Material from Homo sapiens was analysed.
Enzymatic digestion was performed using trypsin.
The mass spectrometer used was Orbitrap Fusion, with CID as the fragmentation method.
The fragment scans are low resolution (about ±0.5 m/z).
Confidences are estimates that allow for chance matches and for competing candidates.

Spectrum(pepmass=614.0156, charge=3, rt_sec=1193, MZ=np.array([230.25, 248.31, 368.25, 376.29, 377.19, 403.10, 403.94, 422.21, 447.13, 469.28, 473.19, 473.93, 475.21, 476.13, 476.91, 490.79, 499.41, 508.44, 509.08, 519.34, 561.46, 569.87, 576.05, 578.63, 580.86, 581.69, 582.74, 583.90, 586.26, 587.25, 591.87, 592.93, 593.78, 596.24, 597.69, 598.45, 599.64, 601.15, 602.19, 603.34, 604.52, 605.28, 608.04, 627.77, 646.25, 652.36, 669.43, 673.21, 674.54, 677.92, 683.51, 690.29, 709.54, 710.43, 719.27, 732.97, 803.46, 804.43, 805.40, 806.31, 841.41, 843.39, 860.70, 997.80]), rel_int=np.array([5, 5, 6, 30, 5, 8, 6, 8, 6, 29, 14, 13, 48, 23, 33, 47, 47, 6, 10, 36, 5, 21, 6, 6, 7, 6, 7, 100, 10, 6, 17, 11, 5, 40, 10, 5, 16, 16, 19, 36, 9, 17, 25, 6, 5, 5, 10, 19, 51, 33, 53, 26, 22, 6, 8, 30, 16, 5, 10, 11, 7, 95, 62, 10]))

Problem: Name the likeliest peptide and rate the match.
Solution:
* [TMT6plex]-AETAAK[Acetyl]HGEAQVK[TMT6plex] (99%)

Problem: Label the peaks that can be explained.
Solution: 583.90 is b9(2+); 843.39 is b6; 683.51 is b11(2+); 674.54 is y4; 475.21 is y2; 490.79 is b7(2+); 499.41 is y7(2+); 519.34 is b8(2+); 603.34 is y3; 376.29 is y1; 732.97 is b12(2+); 608.04 is prec-18(3+); 673.21 is b5; 602.19 is b4; 803.46 is y5; 586.26 is y3-17; 604.52 is y3 isotope; 804.43 is y5 isotope; 377.19 is y1 isotope